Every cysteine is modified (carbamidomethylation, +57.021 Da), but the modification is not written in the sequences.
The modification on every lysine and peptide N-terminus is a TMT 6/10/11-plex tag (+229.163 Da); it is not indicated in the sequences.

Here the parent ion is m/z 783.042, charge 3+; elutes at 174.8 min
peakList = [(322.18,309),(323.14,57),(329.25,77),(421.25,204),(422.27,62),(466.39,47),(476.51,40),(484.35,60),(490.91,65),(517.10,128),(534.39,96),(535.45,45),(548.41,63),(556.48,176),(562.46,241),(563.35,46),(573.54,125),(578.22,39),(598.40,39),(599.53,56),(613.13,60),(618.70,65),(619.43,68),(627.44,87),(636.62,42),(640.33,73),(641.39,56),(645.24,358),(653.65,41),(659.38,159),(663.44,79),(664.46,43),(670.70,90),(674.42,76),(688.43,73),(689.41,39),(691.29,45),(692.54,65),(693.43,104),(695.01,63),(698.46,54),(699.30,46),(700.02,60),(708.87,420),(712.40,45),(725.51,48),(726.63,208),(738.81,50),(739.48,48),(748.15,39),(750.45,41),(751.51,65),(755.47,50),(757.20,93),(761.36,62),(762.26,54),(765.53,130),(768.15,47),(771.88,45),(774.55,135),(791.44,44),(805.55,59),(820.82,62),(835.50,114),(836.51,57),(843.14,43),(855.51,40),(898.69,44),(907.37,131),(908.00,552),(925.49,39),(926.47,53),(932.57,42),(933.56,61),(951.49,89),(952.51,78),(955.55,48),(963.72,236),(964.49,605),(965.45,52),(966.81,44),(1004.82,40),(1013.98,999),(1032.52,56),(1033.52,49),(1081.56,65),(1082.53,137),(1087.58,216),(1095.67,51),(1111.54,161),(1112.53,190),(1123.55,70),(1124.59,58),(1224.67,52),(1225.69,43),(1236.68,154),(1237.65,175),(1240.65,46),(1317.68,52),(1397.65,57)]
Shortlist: {"VEETFQCICCQELVFR": "very strong, 99%"}
PTMs: only the fixed ones | Chemical formula: C98[13C]4H160N25[15N]O31S3 | Calculated monoisotopic mass: 2346.1010 Da | Bond coverage: 11 of 15 | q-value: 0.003 | Order not shown by the fragments: E2-T4, Q6-C7, F15-R16
Peak annotations: y2 (322.18), b1 (329.25), y3 (421.25), y3 isotope (422.27), y4 (534.39), y4 isotope (535.45), y8++ (556.48), b7++ (562.46), y5 (663.44), y5 isotope (664.46), b4 (688.43), b4 isotope (689.41), y11++ (757.20), y6-NH3 (774.55), y6 (791.44), b5 (835.50), b5 isotope (836.51), b12++ (907.37), y7 (951.49), y8 (1111.54), b7 (1123.55), b7 isotope (1124.59), y9 (1224.67), y9 isotope (1225.69), b8 (1236.68)

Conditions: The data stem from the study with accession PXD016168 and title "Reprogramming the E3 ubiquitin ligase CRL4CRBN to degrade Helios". Source species: Homo sapiens. Experimental condition: run type: fraction series; strain: Jurkat; material: cells; health: T-cell acute lymphoblastic leukemia cell line; time: 4 hours; tmt channels: vehicle (DMSO) x3, ALV1 1 µM, ALV2 1 µM; fraction: 10. Proteins were cut into peptides with trypsin. The spectra come from Orbitrap Fusion Lumos, and fragmentation was by CID. MS2 resolution: low (0.5 m/z tolerance).